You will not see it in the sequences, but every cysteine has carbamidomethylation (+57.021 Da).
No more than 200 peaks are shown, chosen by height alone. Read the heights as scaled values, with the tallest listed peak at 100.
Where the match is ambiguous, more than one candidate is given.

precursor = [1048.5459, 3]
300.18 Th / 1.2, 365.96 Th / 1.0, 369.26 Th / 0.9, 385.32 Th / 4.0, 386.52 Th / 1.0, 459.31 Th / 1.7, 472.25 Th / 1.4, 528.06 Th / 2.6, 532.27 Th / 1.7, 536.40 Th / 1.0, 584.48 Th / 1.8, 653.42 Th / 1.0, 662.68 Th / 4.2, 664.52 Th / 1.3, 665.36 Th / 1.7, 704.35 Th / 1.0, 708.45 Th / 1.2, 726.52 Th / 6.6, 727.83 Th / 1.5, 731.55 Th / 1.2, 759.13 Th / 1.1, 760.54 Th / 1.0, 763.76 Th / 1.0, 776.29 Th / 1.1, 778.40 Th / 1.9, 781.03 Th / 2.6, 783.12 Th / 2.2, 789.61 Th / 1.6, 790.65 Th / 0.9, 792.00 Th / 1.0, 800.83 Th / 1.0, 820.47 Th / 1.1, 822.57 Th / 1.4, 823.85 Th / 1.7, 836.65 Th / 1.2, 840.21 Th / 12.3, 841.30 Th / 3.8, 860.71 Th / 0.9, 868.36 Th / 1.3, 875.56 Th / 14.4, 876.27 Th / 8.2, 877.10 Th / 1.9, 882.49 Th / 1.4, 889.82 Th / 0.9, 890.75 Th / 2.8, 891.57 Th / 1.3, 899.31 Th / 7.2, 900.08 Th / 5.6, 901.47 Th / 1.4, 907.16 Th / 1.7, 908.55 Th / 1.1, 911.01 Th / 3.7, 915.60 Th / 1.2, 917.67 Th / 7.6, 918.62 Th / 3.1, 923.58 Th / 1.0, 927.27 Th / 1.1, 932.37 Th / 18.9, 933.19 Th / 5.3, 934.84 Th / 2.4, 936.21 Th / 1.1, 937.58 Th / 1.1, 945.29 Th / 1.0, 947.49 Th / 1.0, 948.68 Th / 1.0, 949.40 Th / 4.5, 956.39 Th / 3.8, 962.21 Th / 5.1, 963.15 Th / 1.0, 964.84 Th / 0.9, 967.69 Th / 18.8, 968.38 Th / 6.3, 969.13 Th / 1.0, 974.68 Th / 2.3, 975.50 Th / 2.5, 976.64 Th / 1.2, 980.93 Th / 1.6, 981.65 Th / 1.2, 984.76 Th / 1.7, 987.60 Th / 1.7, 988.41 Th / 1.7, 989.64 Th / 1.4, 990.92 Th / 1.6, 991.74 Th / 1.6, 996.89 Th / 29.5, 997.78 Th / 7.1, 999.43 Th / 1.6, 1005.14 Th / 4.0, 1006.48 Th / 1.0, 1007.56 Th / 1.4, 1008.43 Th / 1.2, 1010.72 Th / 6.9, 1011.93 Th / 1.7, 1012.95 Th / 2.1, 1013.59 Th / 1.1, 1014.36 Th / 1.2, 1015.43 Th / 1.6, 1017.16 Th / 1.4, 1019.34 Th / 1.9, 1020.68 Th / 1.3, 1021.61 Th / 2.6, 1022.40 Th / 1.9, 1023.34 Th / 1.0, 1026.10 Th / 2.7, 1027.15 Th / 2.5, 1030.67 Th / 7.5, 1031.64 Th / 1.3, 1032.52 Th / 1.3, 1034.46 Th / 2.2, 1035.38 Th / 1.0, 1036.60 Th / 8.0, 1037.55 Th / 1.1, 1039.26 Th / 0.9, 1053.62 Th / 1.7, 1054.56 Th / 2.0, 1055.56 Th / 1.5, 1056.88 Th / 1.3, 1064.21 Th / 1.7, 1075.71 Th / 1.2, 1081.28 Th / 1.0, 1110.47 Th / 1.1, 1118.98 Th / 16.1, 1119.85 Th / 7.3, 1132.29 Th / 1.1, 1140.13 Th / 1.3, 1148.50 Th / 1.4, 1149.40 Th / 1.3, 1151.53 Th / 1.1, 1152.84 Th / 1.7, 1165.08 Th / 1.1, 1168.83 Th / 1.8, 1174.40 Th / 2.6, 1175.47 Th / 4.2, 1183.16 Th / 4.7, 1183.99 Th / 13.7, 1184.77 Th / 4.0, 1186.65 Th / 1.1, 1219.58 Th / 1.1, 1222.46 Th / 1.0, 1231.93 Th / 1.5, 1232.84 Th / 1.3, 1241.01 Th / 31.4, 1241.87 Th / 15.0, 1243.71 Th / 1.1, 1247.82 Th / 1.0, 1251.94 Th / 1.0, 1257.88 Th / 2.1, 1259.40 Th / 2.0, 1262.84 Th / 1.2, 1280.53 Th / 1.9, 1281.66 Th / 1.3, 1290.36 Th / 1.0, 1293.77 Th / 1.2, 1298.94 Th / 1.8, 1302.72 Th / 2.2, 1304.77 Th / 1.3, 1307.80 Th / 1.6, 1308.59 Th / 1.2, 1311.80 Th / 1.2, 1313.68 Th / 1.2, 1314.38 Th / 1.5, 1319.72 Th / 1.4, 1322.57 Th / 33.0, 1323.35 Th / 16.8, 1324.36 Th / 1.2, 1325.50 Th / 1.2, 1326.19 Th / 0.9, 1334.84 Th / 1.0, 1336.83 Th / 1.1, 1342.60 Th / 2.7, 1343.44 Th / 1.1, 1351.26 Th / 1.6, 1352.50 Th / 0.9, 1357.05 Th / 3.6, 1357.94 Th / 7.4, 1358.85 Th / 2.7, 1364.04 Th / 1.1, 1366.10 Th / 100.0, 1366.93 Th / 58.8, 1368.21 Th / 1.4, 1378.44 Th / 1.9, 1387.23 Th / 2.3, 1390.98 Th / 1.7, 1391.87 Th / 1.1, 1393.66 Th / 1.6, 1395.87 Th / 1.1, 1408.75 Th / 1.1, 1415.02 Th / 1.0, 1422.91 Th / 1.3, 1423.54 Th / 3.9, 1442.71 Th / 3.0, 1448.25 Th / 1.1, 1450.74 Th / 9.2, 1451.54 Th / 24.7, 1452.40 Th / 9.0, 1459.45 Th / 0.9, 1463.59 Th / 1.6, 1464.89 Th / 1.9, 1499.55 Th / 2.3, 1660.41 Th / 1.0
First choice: LEGISYDEMLELAN(+0.98)LGAGVLHPRAVEFAK (prob. 0.50); alternatively LEGISYDEMLELANLGAGVLHPRAVEFAK isolated at M+1 (prob. 0.25)
A deamidated peptide is hard to tell from a heavier isotope of the unmodified one.
Ions assigned for the first candidate: 726.52 = y14^2; 840.21 = y16^2; 875.56 = b16^2 or y17^2; 899.31 = y8-18; 932.37 = y18^2; 967.69 = y27^3; 996.89 = y19^2; 1036.60 = b20-18^2; 1054.56 = y9; 1055.56 = y9 13C; 1118.98 = y21^2; 1183.99 = y22^2; 1241.01 = y23^2; 1322.57 = y24^2; 1366.10 = y25^2; 1451.54 = y14; 1452.40 = y14 13C

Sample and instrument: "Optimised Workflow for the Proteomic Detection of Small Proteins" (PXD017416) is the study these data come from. The sample under study is from Bacillus subtilis subsp. subtilis str. 168. Sample conditions: strain: 168 trp+; material: cells (intracellular proteins); extract: Lys-C digest; method: LTQ Orbitrap Elite, CID. Fragmentation type: CID. The fragment scans are low resolution (about ±0.5 m/z).